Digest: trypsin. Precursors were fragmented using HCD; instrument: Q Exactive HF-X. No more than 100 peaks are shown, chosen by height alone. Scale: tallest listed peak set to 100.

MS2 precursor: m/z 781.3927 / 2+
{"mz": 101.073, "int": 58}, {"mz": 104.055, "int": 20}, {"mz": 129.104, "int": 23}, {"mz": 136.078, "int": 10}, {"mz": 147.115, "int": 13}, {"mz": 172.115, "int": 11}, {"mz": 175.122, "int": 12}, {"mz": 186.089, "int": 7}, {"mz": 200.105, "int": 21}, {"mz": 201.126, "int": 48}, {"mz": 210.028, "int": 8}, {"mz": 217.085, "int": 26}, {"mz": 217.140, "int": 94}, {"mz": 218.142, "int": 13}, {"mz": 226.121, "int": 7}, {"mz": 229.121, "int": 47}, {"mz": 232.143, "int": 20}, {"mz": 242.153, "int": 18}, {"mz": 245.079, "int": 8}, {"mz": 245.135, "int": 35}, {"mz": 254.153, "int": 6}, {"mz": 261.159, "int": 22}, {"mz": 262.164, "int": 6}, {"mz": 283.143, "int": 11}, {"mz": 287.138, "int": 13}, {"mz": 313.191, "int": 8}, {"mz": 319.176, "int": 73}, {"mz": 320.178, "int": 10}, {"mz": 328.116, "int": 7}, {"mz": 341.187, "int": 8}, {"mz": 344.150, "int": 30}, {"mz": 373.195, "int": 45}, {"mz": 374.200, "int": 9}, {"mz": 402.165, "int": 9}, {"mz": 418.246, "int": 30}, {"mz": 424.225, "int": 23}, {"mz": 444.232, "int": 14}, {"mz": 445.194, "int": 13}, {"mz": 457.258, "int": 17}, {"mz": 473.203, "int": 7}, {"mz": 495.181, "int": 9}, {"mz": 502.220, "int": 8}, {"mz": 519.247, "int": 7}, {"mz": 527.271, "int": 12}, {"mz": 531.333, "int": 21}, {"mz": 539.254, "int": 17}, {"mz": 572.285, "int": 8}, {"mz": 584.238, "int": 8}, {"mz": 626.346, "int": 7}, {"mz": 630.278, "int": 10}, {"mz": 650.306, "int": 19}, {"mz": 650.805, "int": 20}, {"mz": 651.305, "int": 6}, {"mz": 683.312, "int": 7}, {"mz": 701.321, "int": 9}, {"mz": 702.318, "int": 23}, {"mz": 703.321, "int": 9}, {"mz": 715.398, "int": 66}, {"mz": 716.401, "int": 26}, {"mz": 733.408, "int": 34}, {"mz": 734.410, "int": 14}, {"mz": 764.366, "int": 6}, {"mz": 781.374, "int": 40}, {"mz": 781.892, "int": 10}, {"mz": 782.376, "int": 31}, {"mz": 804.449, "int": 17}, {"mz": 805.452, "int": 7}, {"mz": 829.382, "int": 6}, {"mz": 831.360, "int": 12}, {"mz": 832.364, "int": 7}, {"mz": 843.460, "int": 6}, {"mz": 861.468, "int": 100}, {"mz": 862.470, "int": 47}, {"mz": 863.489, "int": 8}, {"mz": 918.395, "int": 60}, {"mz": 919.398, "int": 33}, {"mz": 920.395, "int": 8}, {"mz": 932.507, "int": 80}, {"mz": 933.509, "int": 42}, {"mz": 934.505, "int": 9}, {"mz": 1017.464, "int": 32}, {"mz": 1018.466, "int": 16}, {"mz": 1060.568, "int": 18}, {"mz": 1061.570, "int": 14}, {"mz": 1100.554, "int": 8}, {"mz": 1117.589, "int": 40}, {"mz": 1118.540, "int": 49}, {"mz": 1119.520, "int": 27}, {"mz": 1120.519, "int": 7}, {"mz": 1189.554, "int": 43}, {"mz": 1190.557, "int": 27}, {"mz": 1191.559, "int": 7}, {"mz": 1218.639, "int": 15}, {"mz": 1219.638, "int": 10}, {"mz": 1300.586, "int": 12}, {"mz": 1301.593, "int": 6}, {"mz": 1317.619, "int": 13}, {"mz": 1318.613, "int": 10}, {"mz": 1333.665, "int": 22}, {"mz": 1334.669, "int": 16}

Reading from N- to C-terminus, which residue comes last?
Arginine, written R.

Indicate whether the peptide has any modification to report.
Reportable modification: yes; oxidation on W10.

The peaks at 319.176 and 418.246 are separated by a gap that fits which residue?
Difference 99.070, in line with valine (V) (residue mass 99.068).

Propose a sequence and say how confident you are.
VEDTGQAGAW[+15.9949]LVSGR
Estimated probability: 90%

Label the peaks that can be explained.
175.122 → y1 +R
232.143 → y2 +G
319.176 → y3 +S
418.246 → y4 +V
531.333 → y5 +L
733.408 → y6 +W[+15.9949]
804.449 → y7 +A
861.468 → y8 +G
932.507 → y9 +A
1060.568 → y10 +Q
1117.589 → y11 +G
1218.639 → y12 +T
1333.665 → y13 +D
229.121 → b2 +VE
344.150 → b3 +D
445.194 → b4 +T
502.220 → b5 +G
630.278 → b6 +Q
701.321 → b7 +A
829.382 → b9 +GA
715.398 → y6-H2O
843.460 → y8-H2O
1100.554 → y11-NH3
683.312 → b7-H2O
201.126 → a2
186.089 → internal-GQ
200.105 → internal-QA
217.085 → internal-DT
245.079 → internal-ED
287.138 → internal-TGQ
402.165 → internal-DTGQ
444.232 → internal-GAW[+15.9949]L
101.073 → Imm-Q
320.178 → y3+i
716.401 → y6-H2O+i
734.410 → y6+i
805.452 → y7+i
862.470 → y8+i
933.509 → y9+i
934.505 → y9+2i
1061.570 → y10+i
1219.638 → y12+i
1334.669 → y13+i